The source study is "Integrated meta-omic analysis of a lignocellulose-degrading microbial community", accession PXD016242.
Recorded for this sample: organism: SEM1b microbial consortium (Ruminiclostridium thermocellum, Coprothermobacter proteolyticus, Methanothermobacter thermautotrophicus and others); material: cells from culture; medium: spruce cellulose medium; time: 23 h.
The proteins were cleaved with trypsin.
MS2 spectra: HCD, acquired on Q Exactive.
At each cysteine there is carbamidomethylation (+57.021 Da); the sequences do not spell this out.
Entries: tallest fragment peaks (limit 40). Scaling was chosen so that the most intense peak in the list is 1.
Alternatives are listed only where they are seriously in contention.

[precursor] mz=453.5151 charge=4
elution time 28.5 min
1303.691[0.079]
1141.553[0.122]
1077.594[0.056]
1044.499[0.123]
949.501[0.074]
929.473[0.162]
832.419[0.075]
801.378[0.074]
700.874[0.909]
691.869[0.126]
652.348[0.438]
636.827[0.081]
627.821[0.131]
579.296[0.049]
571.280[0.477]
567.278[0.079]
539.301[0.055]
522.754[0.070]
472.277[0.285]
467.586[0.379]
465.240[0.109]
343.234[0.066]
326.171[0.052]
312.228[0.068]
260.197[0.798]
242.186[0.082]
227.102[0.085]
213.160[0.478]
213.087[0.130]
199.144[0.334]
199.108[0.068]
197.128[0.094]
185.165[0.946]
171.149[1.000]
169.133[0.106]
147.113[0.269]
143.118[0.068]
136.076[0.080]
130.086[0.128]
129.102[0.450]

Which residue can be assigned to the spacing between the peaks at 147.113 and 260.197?
For a gap of 113.084, the match is leucine or isoleucine (L/I), with residue mass 113.084.

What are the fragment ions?
147.113 is y1+; 260.197 is y2+; 472.277 is y4+; 949.501 is y8+; 1077.594 is y9+; 539.301 is y9++; 1303.691 is y11+; 652.348 is y11++; 700.874 is y12++; 467.586 is y12+++; 199.144 is b2+; 312.228 is b3+; 129.102 is y1-H2O+; 130.086 is y1-NH3+; 242.186 is y2-H2O+; 691.869 is y12-H2O++; 171.149 is a2+; 169.133 is internal VP-CO; 185.165 is internal VI-CO; 197.128 is internal VP; 199.108 is internal PE-CO; 213.087 is internal PD; 213.160 is internal VI; 227.102 is internal PE; 326.171 is internal PDL; 567.278 is internal PPEKD

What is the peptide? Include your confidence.
VVIVPPEKDSFKPDLK (0.99)

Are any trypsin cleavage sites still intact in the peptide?
1 in total, after K8.

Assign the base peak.
You are looking at a2+ at m/z 171.149, which corresponds to the first 2 residues (VV), charge 1+, minus CO.

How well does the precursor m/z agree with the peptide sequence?
The error is +4.0 ppm relative to the theoretical m/z of 453.5133.

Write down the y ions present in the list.
y1, y2, y4, y8, y9, y11 and y12.